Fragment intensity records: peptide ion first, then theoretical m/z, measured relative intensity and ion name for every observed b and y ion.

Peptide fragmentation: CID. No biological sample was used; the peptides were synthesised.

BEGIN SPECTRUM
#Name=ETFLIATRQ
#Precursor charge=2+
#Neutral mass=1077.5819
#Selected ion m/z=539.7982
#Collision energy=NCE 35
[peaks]
* (231.098 : 20) [b2]
* (303.178 : 120) [y2]
* (378.166 : 50) [b3]
* (404.225 : 240) [y3]
* (424.753 : 60) [y7^2]
* (466.764 : 120) [b8^2]
* (475.262 : 999) [y4]
* (491.250 : 150) [b4]
* (588.346 : 360) [y5]
* (604.334 : 230) [b5]
* (675.371 : 90) [b6]
* (701.430 : 100) [y6]
* (776.419 : 60) [b7]
* (848.499 : 80) [y7]
* (932.520 : 539) [b8]
END SPECTRUM

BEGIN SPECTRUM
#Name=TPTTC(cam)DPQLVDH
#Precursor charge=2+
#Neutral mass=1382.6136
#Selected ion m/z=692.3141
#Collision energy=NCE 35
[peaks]
* (199.108 : 20) [b2]
* (271.104 : 210) [y2]
* (300.155 : 30) [b3]
* (354.687 : 10) [y6^2]
* (370.172 : 110) [y3]
* (401.203 : 50) [b4]
* (483.256 : 110) [y4]
* (492.216 : 90) [y8^2]
* (542.740 : 70) [y9^2]
* (561.234 : 50) [b5]
* (593.264 : 160) [y10^2]
* (611.315 : 20) [y5]
* (641.790 : 430) [y11^2]
* (676.261 : 569) [b6]
* (708.367 : 999) [y6]
* (823.394 : 270) [y7]
* (901.372 : 80) [b8]
* (983.425 : 350) [y8]
* (1014.456 : 90) [b9]
* (1084.473 : 250) [y9]
* (1113.525 : 180) [b10]
* (1185.521 : 180) [y10]
* (1228.551 : 220) [b11]
END SPECTRUM

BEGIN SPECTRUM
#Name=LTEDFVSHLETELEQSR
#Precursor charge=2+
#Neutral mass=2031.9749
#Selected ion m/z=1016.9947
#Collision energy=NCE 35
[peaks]
* (390.210 : 80) [y3]
* (459.209 : 50) [b4]
* (465.222 : 20) [b8^2]
* (519.252 : 90) [y4]
* (552.780 : 10) [y9^2]
* (586.285 : 30) [b10^2]
* (606.277 : 30) [b5]
* (621.310 : 60) [y10^2]
* (632.336 : 220) [y5]
* (664.826 : 60) [y11^2]
* (705.345 : 50) [b6]
* (714.360 : 40) [y12^2]
* (757.872 : 20) [b13^2]
* (761.379 : 100) [y6]
* (787.894 : 290) [y13^2]
* (792.377 : 30) [b7]
* (845.408 : 240) [y14^2]
* (862.427 : 370) [y7]
* (886.423 : 20) [b15^2]
* (909.929 : 190) [y15^2]
* (929.436 : 210) [b8]
* (960.453 : 80) [y16^2]
* (991.469 : 539) [y8]
* (1042.520 : 210) [b9]
* (1104.553 : 509) [y9]
* (1171.563 : 180) [b10]
* (1241.612 : 440) [y10]
* (1272.611 : 50) [b11]
* (1328.644 : 999) [y11]
* (1401.653 : 110) [b12]
* (1427.713 : 180) [y12]
* (1514.737 : 70) [b13]
* (1574.781 : 40) [y13]
* (1643.780 : 70) [b14]
* (1689.808 : 20) [y14]
* (1771.839 : 30) [b15]
* (1858.870 : 10) [b16]
END SPECTRUM

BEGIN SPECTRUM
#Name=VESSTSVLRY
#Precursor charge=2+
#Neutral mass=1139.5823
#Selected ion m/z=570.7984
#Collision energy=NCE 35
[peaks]
* (182.081 : 180) [y1]
* (229.118 : 400) [b2]
* (316.150 : 130) [b3]
* (319.187 : 20) [y5^2]
* (338.182 : 260) [y2]
* (369.711 : 20) [y6^2]
* (403.182 : 30) [b4]
* (413.227 : 30) [y7^2]
* (451.266 : 350) [y3]
* (456.743 : 50) [y8^2]
* (480.261 : 929) [b9^2]
* (504.230 : 50) [b5]
* (521.264 : 40) [y9^2]
* (550.335 : 170) [y4]
* (591.262 : 30) [b6]
* (637.367 : 340) [y5]
* (690.330 : 60) [b7]
* (738.414 : 160) [y6]
* (803.415 : 60) [b8]
* (825.446 : 150) [y7]
* (912.479 : 999) [y8]
* (959.516 : 290) [b9]
* (1041.521 : 30) [y9]
END SPECTRUM

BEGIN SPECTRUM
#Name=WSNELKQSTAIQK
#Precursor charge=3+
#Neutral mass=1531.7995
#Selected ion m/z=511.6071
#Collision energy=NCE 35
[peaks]
* (147.113 : 40) [y1]
* (230.150 : 10) [y4^2]
* (274.119 : 130) [b2]
* (275.171 : 100) [y2]
* (280.674 : 40) [y5^2]
* (324.190 : 80) [y6^2]
* (379.695 : 410) [b6^2]
* (388.162 : 480) [b3]
* (443.725 : 320) [b7^2]
* (452.267 : 50) [y8^2]
* (459.293 : 410) [y4]
* (487.241 : 340) [b8^2]
* (517.204 : 80) [b4]
* (537.764 : 80) [b9^2]
* (560.340 : 649) [y5]
* (573.283 : 90) [b10^2]
* (629.825 : 110) [b11^2]
* (630.288 : 480) [b5]
* (647.372 : 999) [y6]
* (673.867 : 400) [y12^2]
* (693.854 : 180) [b12^2]
* (758.383 : 260) [b6]
* (775.431 : 290) [y7]
* (886.442 : 40) [b7]
END SPECTRUM

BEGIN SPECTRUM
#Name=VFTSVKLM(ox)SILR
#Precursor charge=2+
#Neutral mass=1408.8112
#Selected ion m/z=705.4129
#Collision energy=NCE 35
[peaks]
* (247.144 : 72) [b2]
* (288.203 : 96) [y2]
* (331.697 : 12) [b6^2]
* (348.192 : 96) [b3]
* (374.723 : 36) [y6^2]
* (401.287 : 60) [y3]
* (435.224 : 60) [b4]
* (438.770 : 156) [y7^2]
* (461.757 : 144) [b8^2]
* (488.319 : 337) [y4]
* (505.273 : 24) [b9^2]
* (531.821 : 229) [y9^2]
* (534.292 : 132) [b5]
* (561.815 : 24) [b10^2]
* (582.344 : 999) [y10^2]
* (618.357 : 72) [b11^2]
* (635.354 : 518) [y5]
* (655.879 : 301) [y11^2]
* (662.387 : 144) [b6]
* (748.439 : 782) [y6]
* (775.471 : 229) [b7]
* (876.534 : 951) [y7]
* (922.507 : 96) [b8]
* (975.602 : 217) [y8]
* (1009.539 : 36) [b9]
* (1062.634 : 229) [y9]
* (1122.623 : 72) [b10]
* (1163.682 : 289) [y10]
* (1235.707 : 253) [b11]
END SPECTRUM

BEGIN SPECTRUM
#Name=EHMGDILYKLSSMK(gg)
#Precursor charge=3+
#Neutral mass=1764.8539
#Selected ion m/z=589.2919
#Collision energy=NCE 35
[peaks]
* (199.578 : 30) [b3^2]
* (228.089 : 20) [b4^2]
* (240.118 : 20) [y3^2]
* (261.156 : 919) [y1]
* (267.109 : 130) [b2]
* (283.634 : 10) [y4^2]
* (340.176 : 20) [y5^2]
* (342.145 : 20) [b6^2]
* (392.196 : 260) [y2]
* (398.149 : 120) [b3]
* (398.687 : 40) [b7^2]
* (404.223 : 40) [y6^2]
* (455.171 : 40) [b4]
* (479.228 : 300) [y3]
* (480.218 : 90) [b8^2]
* (485.755 : 210) [y7^2]
* (542.297 : 130) [y8^2]
* (544.266 : 110) [b9^2]
* (566.260 : 240) [y4]
* (570.198 : 999) [b5]
* (598.839 : 80) [y9^2]
* (600.808 : 120) [b10^2]
* (644.324 : 180) [b11^2]
* (656.352 : 90) [y10^2]
* (679.344 : 360) [y5]
* (683.282 : 210) [b6]
* (684.863 : 360) [y11^2]
* (687.840 : 60) [b12^2]
* (750.383 : 779) [y12^2]
* (753.360 : 549) [b13^2]
* (796.366 : 230) [b7]
* (807.439 : 130) [y6]
* (818.913 : 70) [y13^2]
* (959.429 : 200) [b8]
* (970.503 : 180) [y7]
* (1083.587 : 20) [y8]
* (1087.524 : 10) [b9]
END SPECTRUM

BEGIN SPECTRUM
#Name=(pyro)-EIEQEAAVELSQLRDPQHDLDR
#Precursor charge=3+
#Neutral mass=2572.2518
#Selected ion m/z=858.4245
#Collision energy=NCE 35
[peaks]
* (354.166 : 40) [b3]
* (403.230 : 60) [y3]
* (440.717 : 110) [y7^2]
* (482.225 : 60) [b4]
* (518.257 : 30) [y4]
* (576.281 : 60) [y9^2]
* (611.267 : 210) [b5]
* (632.823 : 40) [y10^2]
* (655.316 : 60) [y5]
* (682.304 : 230) [b6]
* (696.853 : 80) [y11^2]
* (740.369 : 140) [y12^2]
* (753.341 : 190) [b7]
* (796.911 : 300) [y13^2]
* (847.423 : 10) [b15^2]
* (861.432 : 40) [y14^2]
* (880.427 : 250) [y7]
* (910.966 : 729) [y15^2]
* (946.485 : 849) [y16^2]
* (982.003 : 999) [y17^2]
* (995.454 : 30) [y8]
* (1028.508 : 20) [b18^2]
* (1046.525 : 569) [y18^2]
* (1086.022 : 30) [b19^2]
* (1110.554 : 120) [y19^2]
* (1175.075 : 20) [y20^2]
* (1200.077 : 130) [b21^2]
* (1693.839 : 40) [b15]
END SPECTRUM